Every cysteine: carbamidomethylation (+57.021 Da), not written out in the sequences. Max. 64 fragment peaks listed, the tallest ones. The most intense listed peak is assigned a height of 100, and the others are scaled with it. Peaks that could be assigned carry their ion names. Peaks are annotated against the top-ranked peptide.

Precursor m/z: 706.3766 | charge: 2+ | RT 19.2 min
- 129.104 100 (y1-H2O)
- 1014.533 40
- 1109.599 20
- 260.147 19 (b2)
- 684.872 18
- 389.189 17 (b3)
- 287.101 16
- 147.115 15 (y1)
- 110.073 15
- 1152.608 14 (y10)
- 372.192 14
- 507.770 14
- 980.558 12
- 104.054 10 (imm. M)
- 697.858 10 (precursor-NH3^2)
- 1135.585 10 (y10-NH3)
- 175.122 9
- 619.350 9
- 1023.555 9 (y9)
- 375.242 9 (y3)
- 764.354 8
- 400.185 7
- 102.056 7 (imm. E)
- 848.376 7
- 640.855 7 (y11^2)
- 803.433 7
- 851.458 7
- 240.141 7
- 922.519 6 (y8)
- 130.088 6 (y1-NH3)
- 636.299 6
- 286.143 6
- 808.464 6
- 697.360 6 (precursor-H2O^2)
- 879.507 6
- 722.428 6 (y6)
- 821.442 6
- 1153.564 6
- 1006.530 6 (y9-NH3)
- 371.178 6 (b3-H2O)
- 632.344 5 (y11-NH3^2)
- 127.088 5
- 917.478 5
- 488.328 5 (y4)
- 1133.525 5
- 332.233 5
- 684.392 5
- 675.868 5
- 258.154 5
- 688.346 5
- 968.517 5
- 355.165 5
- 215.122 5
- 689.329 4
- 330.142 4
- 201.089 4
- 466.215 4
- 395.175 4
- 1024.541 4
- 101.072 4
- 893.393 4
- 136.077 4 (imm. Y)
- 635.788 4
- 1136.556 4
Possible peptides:
1. MKETAEAYLGK[+43.0058]K (0.75)
2. something else (0.25)
Neutral mass: 1410.739 Da

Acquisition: The sample originates from Homo sapiens. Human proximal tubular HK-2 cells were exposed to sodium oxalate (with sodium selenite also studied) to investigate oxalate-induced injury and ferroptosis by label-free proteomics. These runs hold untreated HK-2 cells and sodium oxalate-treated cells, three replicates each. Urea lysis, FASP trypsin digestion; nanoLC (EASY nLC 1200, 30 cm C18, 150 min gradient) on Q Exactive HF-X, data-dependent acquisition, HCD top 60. Experimental condition: strain: HK-2; material: cells. The sample was digested using trypsin. Which fragmentation method? HCD.